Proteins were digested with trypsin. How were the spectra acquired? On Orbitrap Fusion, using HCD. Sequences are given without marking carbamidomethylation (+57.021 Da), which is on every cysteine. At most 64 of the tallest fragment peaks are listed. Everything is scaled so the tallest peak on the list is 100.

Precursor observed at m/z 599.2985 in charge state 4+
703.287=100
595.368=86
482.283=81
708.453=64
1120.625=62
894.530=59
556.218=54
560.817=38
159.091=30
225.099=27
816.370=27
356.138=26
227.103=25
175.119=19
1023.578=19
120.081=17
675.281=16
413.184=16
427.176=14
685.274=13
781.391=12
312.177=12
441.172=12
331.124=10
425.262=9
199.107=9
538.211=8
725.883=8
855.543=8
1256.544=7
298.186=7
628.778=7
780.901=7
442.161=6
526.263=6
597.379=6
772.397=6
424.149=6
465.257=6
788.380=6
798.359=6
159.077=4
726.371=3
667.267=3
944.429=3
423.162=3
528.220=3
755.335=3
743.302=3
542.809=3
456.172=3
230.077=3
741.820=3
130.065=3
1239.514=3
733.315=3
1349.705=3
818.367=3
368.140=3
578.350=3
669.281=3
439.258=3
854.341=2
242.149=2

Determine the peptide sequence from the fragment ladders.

The precursor has m/z 599.2985 and charge 4+, which gives a neutral mass of 2393.165 Da.

y series, C-terminal residue first, counted from water plus a proton (19.018):
y1 175.119: +156.101 = R
y2 312.177: +137.058 = H
y3 425.262: +113.085 = L/I
y4 482.283: +57.021 = G
y5 595.368: +113.085 = L/I
y6 708.453: +113.085 = L/I
y7 894.530: +186.077 = W
y8 1023.578: +129.048 = E
y9 1120.625: +97.047 = P
y(n) 1349.705: +229.080 = a gap that may be D + N (this step gives no order)
Last y -> MH+ (whole peptide): 1044.47 = a stretch of undetermined residues

b series read N-terminus first; origin at a proton (1.007):
b2 225.099: +224.092 = a gap that may be H + S (this step gives no order)
b3 356.138: +131.039 = M
b4 427.176: +71.038 = A
b5 556.218: +129.042 = E
b6 703.287: +147.069 = F
b7 816.370: +113.083 = L/I
b8 944.429: +128.059 = Q

Joining the ladders at b 944.429 and y 1349.705: 101.05 = T

So far the sequence reads <gap 224.092>MAEFLQT<gap 229.080>PEWLLGLHR, with masses in place of the unread parts. Mass does not tell L from I, so L stands for either.

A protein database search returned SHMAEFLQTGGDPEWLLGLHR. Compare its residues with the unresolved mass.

SH weighs 224.091, for the gap of 224.092.
GGD weighs 229.070, for the gap of 229.080.
Total: 2393.159 Da calculated, 2393.165 Da from the precursor.

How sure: 99%
Assignments:
120.081	imm F
159.077	int. TG
159.091	imm W
175.119	y1
199.107	int. PE-CO
225.099	b2
227.103	int. PE
230.077	int. GGD
242.149	int. LQ
298.186	y5 2+
312.177	y2
331.124	int. TGGD
356.138	b3
413.184	int. PEW
425.262	y3
427.176	b4
439.258	y7-NH3 2+
465.257	y4-NH3
482.283	y4
526.263	int. PEWL
528.220	a5
538.211	b5-H2O
556.218	b5
560.817	y9 2+
595.368	y5
628.778	b12-H2O 2+
685.274	b6-H2O
703.287	b6
708.453	y6
741.820	b14-H2O 2+
780.901	y14-H2O 2+
781.391	y14-NH3 2+
788.380	a7
798.359	b7-H2O
816.370	b7
894.530	y7
944.429	b8
1023.578	y8
1120.625	y9
1256.544	b12-H2O
1349.705	y12